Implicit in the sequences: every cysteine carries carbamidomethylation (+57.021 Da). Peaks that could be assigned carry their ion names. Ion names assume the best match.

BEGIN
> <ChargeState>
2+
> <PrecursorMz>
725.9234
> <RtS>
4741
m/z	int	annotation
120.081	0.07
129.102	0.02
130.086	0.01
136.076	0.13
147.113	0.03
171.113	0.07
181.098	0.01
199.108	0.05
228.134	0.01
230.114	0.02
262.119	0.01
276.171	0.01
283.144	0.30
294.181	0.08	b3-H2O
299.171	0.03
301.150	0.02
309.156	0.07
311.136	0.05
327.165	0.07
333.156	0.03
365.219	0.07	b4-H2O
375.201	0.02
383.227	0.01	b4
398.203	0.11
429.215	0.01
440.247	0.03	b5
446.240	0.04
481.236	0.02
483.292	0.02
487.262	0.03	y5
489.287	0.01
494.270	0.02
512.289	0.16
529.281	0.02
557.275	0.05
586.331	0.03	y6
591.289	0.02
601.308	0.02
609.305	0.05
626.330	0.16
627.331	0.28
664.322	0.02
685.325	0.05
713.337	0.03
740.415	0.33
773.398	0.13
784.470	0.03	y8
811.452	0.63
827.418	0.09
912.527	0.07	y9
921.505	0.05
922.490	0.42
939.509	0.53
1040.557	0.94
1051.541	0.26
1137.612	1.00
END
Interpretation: [Formyl]-ILGAGVQVVVGTPGR
Match probability: 0.35
Other candidates: none of these - 0.65
Neutral mass: 1449.832 Da

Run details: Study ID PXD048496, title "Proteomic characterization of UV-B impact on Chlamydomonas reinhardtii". The sample was taken from Chlamydomonas reinhardtii. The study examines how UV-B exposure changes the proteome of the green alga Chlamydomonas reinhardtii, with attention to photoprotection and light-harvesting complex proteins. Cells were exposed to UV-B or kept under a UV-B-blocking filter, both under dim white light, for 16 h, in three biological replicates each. Recorded for this sample: material: cells, membrane-enriched pellet; treatment: UV-B; time: 16 h; medium: High Salt Medium. Cleaved with trypsin. MS instrument: Q Exactive HF.